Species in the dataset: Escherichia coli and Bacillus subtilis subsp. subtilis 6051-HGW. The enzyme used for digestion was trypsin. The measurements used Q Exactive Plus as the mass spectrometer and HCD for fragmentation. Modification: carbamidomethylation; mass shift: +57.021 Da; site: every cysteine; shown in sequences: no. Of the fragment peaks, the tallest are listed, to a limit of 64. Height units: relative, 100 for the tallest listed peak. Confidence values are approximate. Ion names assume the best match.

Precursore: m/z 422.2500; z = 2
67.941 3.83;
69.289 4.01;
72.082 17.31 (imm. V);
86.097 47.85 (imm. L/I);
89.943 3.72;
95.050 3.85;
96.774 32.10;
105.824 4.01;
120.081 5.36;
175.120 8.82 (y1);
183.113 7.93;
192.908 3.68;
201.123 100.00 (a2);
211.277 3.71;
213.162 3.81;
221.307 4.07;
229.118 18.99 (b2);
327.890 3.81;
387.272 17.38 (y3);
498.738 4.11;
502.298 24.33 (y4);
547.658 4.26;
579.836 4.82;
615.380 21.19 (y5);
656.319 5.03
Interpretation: DLLDLVR, 95%
PTMs: none; Chemical formula: C37H66N10O12; Theoretical neutral mass: 842.4862 Da; Intensity explained: 71%; Backbone bonds with an ion: 4 of 6; Neutral mass: 842.485 Da